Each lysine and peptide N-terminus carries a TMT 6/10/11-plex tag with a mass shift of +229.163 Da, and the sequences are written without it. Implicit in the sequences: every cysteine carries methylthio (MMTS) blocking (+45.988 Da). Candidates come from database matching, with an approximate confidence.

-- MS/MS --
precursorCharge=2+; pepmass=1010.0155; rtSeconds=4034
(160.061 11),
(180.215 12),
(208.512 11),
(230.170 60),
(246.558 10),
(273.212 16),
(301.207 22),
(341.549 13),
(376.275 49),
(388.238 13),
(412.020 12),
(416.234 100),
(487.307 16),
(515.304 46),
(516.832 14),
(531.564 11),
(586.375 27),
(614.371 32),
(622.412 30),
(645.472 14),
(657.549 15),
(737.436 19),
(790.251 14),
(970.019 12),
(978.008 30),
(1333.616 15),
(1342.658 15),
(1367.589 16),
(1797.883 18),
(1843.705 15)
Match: ADVVM[+15.9949]SMSTDDFVK (50%); ADVVMSM[+15.9949]STDDFVK (45%)
Observed mass: 2018.016 Da
Peak annotations, taking the likeliest candidate: 376.275 (y1), 622.412 (y3), 737.436 (y4), 301.207 (b1), 416.234 (b2), 515.304 (b3), 614.371 (b4), 1333.616 (b11-CH4SO), 273.212 (a1), 388.238 (a2), 487.307 (a3), 586.375 (a4), 978.008 (precursor-CH4SO++), 230.170 (tag ion)

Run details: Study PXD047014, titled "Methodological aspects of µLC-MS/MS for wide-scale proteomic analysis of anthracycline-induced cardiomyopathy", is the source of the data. Sample from Oryctolagus cuniculus. LV myocardium lysed in SDC/urea, TCEP/MMTS, acetone precipitation, Lys-C/trypsin digestion, TMT 10-plex labelling and pooling, high-pH reversed-phase fractionation, microflow (HALO C18, 1 mm) or nanoflow LC on Q Exactive Plus, positive mode MS2. Sample conditions: strain: New Zealand White; material: left ventricular myocardium; tmt channels: daunorubicin-treated and saline control, 3 animals each. The digesting enzyme was trypsin. Fragmented by HCD.